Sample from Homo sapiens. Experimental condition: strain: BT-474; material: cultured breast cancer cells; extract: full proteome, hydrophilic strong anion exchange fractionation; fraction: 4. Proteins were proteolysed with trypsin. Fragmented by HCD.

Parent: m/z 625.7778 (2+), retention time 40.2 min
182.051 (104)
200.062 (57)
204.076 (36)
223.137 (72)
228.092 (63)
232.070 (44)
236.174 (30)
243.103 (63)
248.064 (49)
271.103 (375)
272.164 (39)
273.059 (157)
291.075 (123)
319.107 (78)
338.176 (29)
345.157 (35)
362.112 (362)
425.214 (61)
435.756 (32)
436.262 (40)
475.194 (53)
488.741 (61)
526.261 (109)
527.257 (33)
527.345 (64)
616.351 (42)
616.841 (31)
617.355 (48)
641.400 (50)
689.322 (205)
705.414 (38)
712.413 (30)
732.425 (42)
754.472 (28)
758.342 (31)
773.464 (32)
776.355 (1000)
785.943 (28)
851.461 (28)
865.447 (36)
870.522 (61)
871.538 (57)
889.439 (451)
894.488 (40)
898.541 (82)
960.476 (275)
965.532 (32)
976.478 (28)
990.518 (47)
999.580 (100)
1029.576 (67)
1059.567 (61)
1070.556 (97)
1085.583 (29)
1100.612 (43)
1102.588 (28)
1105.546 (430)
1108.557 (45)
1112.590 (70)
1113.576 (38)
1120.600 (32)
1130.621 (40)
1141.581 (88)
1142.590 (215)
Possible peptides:
#1 (+43.01)-SC(+57.02)AISYTSYR, 99%
Formula: C52H79N15O19S
Theoretical neutral mass: 1249.5397 Da
Precursor mass error: +1.0 ppm
Source protein: Lanosterol synthase (LSS, P48449)
Protein positions: 699-708
Organism: Homo sapiens
Order taken from the database: S1-C2, S8-R10
Ion assignments:
776.355	y6
889.439	y7
362.112	b3
960.476	y8
689.322	y5
291.075	b2
526.261	y4
425.214	y3
475.194	b4
345.157	C(+57.02)AI internal
758.342	y6-18